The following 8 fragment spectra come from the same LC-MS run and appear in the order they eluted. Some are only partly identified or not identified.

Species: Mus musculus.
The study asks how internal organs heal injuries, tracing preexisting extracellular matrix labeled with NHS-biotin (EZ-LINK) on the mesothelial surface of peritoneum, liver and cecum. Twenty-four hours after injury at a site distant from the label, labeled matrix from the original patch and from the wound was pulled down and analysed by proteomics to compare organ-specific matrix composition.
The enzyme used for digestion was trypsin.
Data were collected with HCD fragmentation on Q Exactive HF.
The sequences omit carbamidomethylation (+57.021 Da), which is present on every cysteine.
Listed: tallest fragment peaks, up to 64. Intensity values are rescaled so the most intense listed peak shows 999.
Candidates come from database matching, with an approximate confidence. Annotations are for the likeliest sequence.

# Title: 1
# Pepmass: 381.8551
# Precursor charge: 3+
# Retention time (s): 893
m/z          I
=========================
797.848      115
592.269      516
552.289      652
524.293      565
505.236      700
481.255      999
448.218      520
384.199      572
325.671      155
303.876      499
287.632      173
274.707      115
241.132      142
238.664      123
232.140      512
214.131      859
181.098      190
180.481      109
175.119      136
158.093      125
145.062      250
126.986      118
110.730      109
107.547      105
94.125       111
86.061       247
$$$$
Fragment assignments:
- y1, 175.119
- y2, 232.140
- y3 2+, 181.098
- y4, 448.218
- y5, 505.236
- y6, 592.269
- b2, 214.131
- b5, 481.255
- b5 2+, 241.132
- b6, 552.289
- y1-NH3, 158.093
- y6-H2O 2+, 287.632
- a6, 524.293
- int SG, 145.062
Peptide matches:
1. RGPP[Oxidation]GASGSEGR (likely)

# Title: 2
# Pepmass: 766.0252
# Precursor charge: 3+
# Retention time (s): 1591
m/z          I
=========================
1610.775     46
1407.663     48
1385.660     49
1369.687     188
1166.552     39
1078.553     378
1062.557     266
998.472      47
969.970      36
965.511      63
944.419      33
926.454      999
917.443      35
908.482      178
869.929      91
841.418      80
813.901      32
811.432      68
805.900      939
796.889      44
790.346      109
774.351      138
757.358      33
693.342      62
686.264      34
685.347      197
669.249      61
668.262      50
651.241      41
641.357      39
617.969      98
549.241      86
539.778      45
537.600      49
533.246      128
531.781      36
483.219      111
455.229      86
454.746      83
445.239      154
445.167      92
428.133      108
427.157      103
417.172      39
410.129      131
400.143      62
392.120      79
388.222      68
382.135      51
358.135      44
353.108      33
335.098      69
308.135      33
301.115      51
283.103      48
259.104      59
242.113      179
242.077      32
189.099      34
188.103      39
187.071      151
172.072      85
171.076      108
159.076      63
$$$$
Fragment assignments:
- y4, 388.222
- y5, 445.239
- y7, 641.357
- y9, 811.432
- y10, 908.482
- y10 2+, 454.746
- y11, 965.511
- y12, 1078.553
- y12 2+, 539.778
- y15, 1369.687
- y15 2+, 685.347
- y18 2+, 805.900
- y19 2+, 841.418
- y20 2+, 869.929
- y21 2+, 926.454
- y22 2+, 969.970
- y23 2+, 998.472
- b2, 187.071
- b3, 301.115
- b4, 358.135
- b5, 445.167
- y18-H2O 2+, 796.889
- y21-H2O 2+, 917.443
- b3-H2O, 283.103
- b5-H2O, 427.157
- b8-H2O, 668.262
- b8-NH3, 669.249
- a2, 159.076
- a5, 417.172
- int P[Oxidation]G, 171.076
- int NG, 172.072
- int P[Oxidation]GA, 242.113
- int NGS, 259.104
- int GHP[Oxidation], 308.135
- int P[Oxidation]GAP[Oxidation]GA, 483.219
- int P[Oxidation]GAPGH, 533.246
Peptide matches:
1. GENGSP[Oxidation]GAP[Oxidation]GAPGHP[Oxidation]GPP[Oxidation]GPVGPSGK (toss-up)
2. GENGSP[Oxidation]GAP[Oxidation]GAP[Oxidation]GHPGPP[Oxidation]GPVGPSGK (long shot)
Localization is not certain.

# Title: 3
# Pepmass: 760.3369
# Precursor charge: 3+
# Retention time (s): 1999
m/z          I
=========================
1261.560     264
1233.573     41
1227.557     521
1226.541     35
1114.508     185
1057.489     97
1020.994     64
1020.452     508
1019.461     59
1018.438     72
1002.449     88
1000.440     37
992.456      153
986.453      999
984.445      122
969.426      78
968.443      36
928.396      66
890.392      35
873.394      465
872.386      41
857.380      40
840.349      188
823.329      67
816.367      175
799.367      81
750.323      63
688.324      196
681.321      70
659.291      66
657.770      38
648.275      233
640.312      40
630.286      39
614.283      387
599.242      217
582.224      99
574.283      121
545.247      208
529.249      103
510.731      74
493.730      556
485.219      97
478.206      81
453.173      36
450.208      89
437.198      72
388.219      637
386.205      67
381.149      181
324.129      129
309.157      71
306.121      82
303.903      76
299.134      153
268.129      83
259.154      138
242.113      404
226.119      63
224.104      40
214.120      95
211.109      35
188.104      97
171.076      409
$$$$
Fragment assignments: none
Peptide matches: no confident match

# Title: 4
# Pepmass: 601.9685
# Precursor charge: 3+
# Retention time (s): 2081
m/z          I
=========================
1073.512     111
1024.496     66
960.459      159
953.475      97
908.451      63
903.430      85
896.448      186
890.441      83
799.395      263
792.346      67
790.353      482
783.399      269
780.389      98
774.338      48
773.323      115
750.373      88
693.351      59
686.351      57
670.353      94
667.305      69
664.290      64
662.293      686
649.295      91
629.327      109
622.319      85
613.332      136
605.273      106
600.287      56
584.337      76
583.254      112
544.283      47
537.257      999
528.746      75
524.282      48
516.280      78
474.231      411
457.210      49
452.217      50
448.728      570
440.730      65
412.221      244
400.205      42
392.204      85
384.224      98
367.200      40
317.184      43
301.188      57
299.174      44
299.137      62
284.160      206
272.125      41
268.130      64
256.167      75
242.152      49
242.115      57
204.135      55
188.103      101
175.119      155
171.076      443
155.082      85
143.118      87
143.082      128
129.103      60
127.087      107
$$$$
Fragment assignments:
- y2, 204.135
- y6, 516.280
- y7, 613.332
- y8, 670.353
- y9, 783.399
- y9 2+, 392.204
- y10, 896.448
- y10 2+, 448.728
- y11, 953.475
- b8, 667.305
- b9, 780.389
- b11, 908.451
- y1-H2O, 129.103
- b8-H2O, 649.295
- b11-H2O, 890.441
- int GPS, 242.115
- int GIA, 242.152
- int GPP[Oxidation], 268.130
- int GPSG, 299.137
- int GIAG, 299.174
- int PP[Oxidation]GPS, 452.217
Peptide matches:
1. TGPP[Oxidation]GPSGIAGP[Oxidation]P[Oxidation]GPP[Oxidation]GAAGK (toss-up)
2. TGP[Oxidation]PGPSGIAGP[Oxidation]P[Oxidation]GPP[Oxidation]GAAGK (long shot)
Localization is not certain.

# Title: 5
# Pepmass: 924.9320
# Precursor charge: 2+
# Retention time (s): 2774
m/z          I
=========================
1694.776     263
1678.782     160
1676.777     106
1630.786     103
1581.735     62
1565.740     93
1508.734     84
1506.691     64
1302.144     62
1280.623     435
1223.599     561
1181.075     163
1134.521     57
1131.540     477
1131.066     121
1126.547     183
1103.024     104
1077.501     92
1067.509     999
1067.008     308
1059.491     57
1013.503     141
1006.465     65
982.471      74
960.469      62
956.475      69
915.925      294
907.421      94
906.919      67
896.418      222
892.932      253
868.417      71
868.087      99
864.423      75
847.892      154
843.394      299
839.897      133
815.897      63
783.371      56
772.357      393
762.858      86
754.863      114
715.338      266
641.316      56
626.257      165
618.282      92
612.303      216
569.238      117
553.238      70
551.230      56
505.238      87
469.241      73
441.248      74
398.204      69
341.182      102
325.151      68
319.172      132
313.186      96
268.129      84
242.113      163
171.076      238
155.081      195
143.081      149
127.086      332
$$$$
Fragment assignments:
- y3, 319.172
- y5, 505.238
- y6, 618.282
- y7, 715.338
- y8, 772.357
- y9, 843.394
- y10, 956.475
- y11, 1013.503
- y12, 1126.547
- y13, 1223.599
- y13 2+, 612.303
- y14, 1280.623
- y16 2+, 762.858
- y17, 1581.735
- y18, 1694.776
- y18 2+, 847.892
- y19 2+, 896.418
- b2, 155.081
- b3, 268.129
- b4, 325.151
- b6, 569.238
- b7, 626.257
- b11, 1006.465
- b12, 1077.501
- b13, 1134.521
- y16-H2O, 1506.691
- y18-CH4SO, 1630.786
- y18-H2O, 1676.777
- y18-CH4SO 2+, 815.897
- y19-CH4SO 2+, 864.423
- b6-H2O, 551.230
- b12-H2O, 1059.491
- a2, 127.086
- parent-CH4SO 2+, 892.932
- parent-H2O 2+, 915.925
- int P[Oxidation]G-CO, 143.081
- int P[Oxidation]G, 171.076
Peptide matches:
1. GPP[Oxidation]GPM[Oxidation]GPP[Oxidation]GLAGPP[Oxidation]GESGR (long shot)
2. GPP[Oxidation]GP[Oxidation]MGPP[Oxidation]GLAGPP[Oxidation]GESGR (long shot)
Localization is not certain.

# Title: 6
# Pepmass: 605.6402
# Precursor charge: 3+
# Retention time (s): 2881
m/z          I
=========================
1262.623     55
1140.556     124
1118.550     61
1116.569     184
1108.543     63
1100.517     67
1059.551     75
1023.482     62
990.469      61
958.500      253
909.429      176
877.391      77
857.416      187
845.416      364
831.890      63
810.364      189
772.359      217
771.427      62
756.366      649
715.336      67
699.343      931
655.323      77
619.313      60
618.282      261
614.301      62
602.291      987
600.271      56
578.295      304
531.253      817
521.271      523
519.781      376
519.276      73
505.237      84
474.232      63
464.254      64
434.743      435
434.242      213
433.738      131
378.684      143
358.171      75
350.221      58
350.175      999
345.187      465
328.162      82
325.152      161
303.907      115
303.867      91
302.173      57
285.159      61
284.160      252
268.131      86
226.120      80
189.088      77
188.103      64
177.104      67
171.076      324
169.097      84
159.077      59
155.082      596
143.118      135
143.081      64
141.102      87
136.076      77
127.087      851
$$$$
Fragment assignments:
- y3, 345.187
- y4, 474.232
- y5, 531.253
- y6, 602.291
- y7, 699.343
- y7 2+, 350.175
- y8, 756.366
- y8 2+, 378.684
- y9, 857.416
- y13 2+, 619.313
- b2, 155.082
- b3, 268.131
- b4, 325.152
- b6, 521.271
- b7, 578.295
- b10, 845.416
- b11, 958.500
- b12, 1059.551
- b13, 1116.569
- y3-NH3, 328.162
- a2, 127.087
- int PA-CO, 141.102
- int P[Oxidation]G-CO, 143.081
- int TG, 159.077
- int PA, 169.097
- int P[Oxidation]G, 171.076
- int GPA, 226.120
- int P[Oxidation]GL, 284.160
- int PP[Oxidation]GPV, 464.254
Peptide matches:
1. GPP[Oxidation]GPVGPP[Oxidation]GLTGPAGEP[Oxidation]GR (likely)
2. GP[Oxidation]PGPVGPP[Oxidation]GLTGPAGEP[Oxidation]GR (long shot)
Localization is not certain.

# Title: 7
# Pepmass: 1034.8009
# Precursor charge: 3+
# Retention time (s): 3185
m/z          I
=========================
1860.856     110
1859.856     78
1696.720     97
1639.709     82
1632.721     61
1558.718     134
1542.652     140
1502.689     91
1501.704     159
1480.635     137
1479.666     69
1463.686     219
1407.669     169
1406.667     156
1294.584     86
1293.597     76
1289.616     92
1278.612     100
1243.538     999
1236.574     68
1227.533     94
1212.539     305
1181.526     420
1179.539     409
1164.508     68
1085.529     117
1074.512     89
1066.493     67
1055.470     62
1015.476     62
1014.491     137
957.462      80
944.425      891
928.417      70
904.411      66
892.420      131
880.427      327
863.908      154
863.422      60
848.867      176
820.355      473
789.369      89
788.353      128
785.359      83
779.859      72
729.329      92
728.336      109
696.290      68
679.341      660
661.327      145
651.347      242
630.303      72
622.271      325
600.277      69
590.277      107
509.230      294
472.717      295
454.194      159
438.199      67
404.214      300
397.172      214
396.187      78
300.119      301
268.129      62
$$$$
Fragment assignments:
- y6, 630.303
- y10, 944.425
- y10 2+, 472.717
- y13, 1243.538
- y13 2+, 622.271
- y16, 1542.652
- y17, 1639.709
- y17 2+, 820.355
- y18, 1696.720
- y18 2+, 848.867
- y25 2+, 1212.539
- b8, 679.341
- b12, 1074.512
- b14, 1278.612
- b15, 1406.667
- b16, 1463.686
- b20, 1859.856
- y10-CH4SO, 880.427
- y11-H2O, 1055.470
- y12-CH4SO, 1066.493
- y13-CH4SO, 1179.539
- y13-CH4SO 2+, 590.277
- y17-CH4SO 2+, 788.353
- y18-CH4SO, 1632.721
- b8-H2O, 661.327
- a8, 651.347
- int P[Oxidation]GP, 268.129
- int P[Oxidation]GE, 300.119
- int P[Oxidation]GPQ, 396.187
- int PP[Oxidation]GE, 397.172
- int P[Oxidation]GPP[Oxidation]G, 438.199
- int P[Oxidation]GPQGF, 600.277
- b15 iso1, 1407.669
- b20 iso1, 1860.856
Peptide matches:
1. GLP[Oxidation]GPP[Oxidation]GAP[Oxidation]GPQGFQGPP[Oxidation]GEP[Oxidation]GEP[Oxidation]GGSGPM[Oxidation]GPR (long shot)

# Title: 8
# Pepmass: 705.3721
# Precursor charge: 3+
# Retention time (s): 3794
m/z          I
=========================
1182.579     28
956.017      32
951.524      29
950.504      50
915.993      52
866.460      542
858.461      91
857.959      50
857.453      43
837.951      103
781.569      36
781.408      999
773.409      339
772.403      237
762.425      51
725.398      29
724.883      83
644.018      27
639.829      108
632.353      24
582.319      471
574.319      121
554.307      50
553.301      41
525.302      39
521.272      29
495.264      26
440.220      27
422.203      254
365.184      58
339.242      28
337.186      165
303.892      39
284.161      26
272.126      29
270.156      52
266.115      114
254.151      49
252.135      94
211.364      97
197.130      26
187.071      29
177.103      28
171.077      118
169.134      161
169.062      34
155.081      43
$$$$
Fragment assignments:
- y6, 554.307
- y10, 950.504
- y12 2+, 582.319
- y13 2+, 639.829
- y15 2+, 724.883
- y16 2+, 781.408
- y17 2+, 837.951
- y18 2+, 866.460
- y19 2+, 915.993
- b2, 187.071
- b6, 553.301
- y18-H2O 2+, 857.453
- y20-NH3 2+, 956.017
- b2-H2O, 169.062
- b3-H2O, 266.115
- b4-H2O, 365.184
- b5-H2O, 422.203
- a6, 525.302
- int GP, 155.081
- int PV-CO, 169.134
- int P[Oxidation]G, 171.077
- int PV, 197.130
- int GPV, 254.151
- int RP[Oxidation], 270.156
- int GLP[Oxidation], 284.161
- y18-H2O 2+ iso1, 857.959
- y18-H2O 2+ iso2, 858.461
Peptide matches:
1. EGPVGLP[Oxidation]GIDGRP[Oxidation]GP[Oxidation]IGPAGPR (long shot)